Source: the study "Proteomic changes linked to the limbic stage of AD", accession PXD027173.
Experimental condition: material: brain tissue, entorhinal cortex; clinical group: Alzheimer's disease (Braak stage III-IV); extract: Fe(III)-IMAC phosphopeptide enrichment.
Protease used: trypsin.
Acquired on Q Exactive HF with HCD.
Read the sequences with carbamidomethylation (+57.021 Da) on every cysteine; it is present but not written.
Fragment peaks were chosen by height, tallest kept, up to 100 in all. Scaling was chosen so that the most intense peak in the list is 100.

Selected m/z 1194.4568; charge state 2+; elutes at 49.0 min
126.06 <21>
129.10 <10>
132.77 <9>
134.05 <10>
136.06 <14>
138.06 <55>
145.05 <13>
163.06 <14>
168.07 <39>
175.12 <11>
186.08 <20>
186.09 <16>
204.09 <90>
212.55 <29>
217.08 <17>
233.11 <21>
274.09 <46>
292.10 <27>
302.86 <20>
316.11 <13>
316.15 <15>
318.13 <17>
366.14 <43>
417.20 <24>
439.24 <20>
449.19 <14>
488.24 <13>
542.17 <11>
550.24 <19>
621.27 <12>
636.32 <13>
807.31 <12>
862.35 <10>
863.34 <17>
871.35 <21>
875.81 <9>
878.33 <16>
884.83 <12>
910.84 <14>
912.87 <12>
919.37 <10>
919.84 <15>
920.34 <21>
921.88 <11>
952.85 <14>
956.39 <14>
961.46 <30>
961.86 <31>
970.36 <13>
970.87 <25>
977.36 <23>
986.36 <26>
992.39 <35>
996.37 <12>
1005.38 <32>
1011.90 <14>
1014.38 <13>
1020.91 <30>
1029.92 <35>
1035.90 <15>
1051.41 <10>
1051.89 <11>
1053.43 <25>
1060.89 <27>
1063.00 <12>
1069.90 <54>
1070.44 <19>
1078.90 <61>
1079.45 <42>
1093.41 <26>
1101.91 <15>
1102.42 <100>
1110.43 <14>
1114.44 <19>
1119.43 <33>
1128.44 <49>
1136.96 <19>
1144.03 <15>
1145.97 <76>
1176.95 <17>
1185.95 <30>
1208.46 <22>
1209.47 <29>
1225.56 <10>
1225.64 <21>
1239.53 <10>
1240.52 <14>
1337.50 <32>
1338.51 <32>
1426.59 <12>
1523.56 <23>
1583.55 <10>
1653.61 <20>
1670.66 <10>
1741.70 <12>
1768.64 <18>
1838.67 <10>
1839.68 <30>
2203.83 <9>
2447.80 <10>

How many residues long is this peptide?
It has 21 residues.

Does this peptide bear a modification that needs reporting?
Yes. On the peptide: phosphorylation on S5.

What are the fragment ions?
- y1, 134.05
- y2, 233.11
- y4, 449.19
- y5, 550.24
- y6, 621.27
- y10, 1051.41
- y19 2+, 1101.91
- b2, 186.09
- b4, 439.24
- b7, 863.34
- b8, 992.39
- b10, 1208.46
- b11, 1337.50
- b13, 1523.56
- b16, 1838.67
- b16 2+, 919.84
- b17 2+, 970.36
- y19-NH3 2+, 1093.41
- b6-H3PO4, 636.32
- b11-H3PO4, 1239.53
- b15-NH3 2+, 875.81
- b16-H2O 2+, 910.84
- b18-NH3 2+, 1005.38
- b19-NH3 2+, 1069.90
- b20-NH3 2+, 1119.43
- precursor-NH3 2+, 1185.95
- int. EEG, 316.11
- int. SEV, 316.15
- int. TSE, 318.13
- int. TSEV, 417.20
- int. PRS(+79.97)QEE, 807.31
- b16 2+ 13C, 920.34
- b17 2+ 13C, 970.87
- b10 13C, 1209.47
- b11-H3PO4 13C, 1240.52
- b11 13C, 1338.51

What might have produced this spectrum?
#1 GQPRS(+79.97)QEESEEGEEDATSEVD: almost certain

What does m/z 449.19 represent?
That peak, m/z 449.19, is y4: the last 4 residues (SEVD), charge 1+.